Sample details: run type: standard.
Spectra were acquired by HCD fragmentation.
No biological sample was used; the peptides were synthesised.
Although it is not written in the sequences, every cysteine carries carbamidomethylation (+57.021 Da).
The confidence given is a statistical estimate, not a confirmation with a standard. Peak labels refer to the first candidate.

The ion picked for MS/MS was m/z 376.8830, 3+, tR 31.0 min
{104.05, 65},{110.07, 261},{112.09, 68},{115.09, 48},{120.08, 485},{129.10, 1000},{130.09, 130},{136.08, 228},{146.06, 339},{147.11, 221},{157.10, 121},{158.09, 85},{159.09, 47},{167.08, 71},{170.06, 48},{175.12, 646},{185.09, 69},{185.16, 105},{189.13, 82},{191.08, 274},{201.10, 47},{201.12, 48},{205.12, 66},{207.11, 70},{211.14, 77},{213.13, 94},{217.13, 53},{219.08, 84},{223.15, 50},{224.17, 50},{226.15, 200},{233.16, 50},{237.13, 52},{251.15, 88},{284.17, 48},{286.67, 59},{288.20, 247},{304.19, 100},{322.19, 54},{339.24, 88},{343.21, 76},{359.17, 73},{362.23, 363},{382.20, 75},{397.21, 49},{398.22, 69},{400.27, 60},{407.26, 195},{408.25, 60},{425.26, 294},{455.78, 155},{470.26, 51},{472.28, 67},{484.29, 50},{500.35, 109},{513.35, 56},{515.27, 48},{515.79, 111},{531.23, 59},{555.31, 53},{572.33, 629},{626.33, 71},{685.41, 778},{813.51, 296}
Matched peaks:
104.05,immonium M
110.07,immonium H
112.09,immonium R-NH3
120.08,immonium F
157.10,int(SP-CO)
158.09,y1-NH3
167.08,int(SP-H2O)
175.12,y1
185.09,int(SP)
191.08,a2
213.13,y3 2+
219.08,b2
223.15,int(HL-CO)
226.15,int(PK)
251.15,int(HL)
286.67,y4 2+
288.20,y2
304.19,y7 3+
339.24,int(PKL)
343.21,y5 2+
398.22,int(LFH)
407.26,y6 2+
425.26,y3
455.78,y7 2+
555.31,y4-NH3
572.33,y4
685.41,y5
813.51,y6
Putative IDs:
1. MSPKLFHLR, very high, 99%
Molecular formula: C52H85N15O11S
Matched intensity: 58%
Bonds covered: 7 of 8